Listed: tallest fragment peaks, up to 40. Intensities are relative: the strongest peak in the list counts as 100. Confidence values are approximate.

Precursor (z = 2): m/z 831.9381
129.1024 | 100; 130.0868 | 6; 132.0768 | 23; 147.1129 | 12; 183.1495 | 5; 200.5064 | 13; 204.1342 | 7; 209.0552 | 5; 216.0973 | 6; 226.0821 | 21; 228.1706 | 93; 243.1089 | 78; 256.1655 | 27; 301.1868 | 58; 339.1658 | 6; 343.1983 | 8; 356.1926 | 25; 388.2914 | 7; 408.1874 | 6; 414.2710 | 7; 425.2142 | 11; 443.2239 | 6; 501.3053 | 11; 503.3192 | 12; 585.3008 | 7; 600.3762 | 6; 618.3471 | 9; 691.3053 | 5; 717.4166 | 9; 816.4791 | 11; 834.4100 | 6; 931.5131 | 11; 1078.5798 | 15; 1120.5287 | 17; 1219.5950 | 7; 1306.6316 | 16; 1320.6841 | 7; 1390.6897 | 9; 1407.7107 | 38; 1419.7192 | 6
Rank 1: (+57.02)-VVSNQFDVVDDKIK
Assignment confidence: 0.70
Measured neutral mass: 1661.862 Da
Interpreted peaks: 129.1024 a1, 130.0868 y1-NH3, 147.1129 y1, 228.1706 a2, 243.1089 internal-NQ, 256.1655 b2, 343.1983 b3, 388.2914 y3, 503.3192 y4, 585.3008 b5, 618.3471 y5, 717.4166 y6, 816.4791 y7, 931.5131 y8, 1078.5798 y9, 1320.6841 y11, 1390.6897 y12-NH3, 1407.7107 y12

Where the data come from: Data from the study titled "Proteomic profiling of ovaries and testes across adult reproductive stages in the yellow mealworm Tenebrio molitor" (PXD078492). The sample was taken from Tenebrio molitor. Sample conditions: material: ovary; time: 1 days post-eclosion. The enzyme used for digestion was trypsin. The fragmentation method was HCD, and the measurements were made on Q Exactive HF.